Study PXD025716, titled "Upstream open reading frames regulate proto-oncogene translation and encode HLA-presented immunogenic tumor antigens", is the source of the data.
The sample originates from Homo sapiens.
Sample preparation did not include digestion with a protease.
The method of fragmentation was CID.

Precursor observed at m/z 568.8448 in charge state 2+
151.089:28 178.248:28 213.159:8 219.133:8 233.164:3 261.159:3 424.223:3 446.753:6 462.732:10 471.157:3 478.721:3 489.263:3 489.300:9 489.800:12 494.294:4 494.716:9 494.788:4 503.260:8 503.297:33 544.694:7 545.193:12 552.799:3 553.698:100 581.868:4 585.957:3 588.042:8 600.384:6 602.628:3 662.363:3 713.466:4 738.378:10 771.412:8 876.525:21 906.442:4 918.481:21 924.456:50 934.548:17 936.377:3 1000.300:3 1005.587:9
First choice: FLYIRQLAI
P(correct): 99%
Modified residues: none
Monoisotopic mass: 1135.6754 Da
Precursor mass error: -0.3 ppm
Matched intensity: 22%
Bond coverage: 5 of 8
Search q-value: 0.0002
Measured neutral mass: 1135.675 Da
Stretches of unproven order: F1-L2, R5-L7
Peak annotations:
503.297  b8++
876.525  y7
934.548  b7
1005.587  b8
600.384  y5
713.466  y6
494.788  b8-NH3++
494.294  b8-H2O++
261.159  b2
233.164  a2
424.223  b3
Likely interfering peptide: VLWDRTFSL [z=2] - b2 213.159, y2 219.133, y6 738.378, b6 771.412, b7 918.481, y7 924.456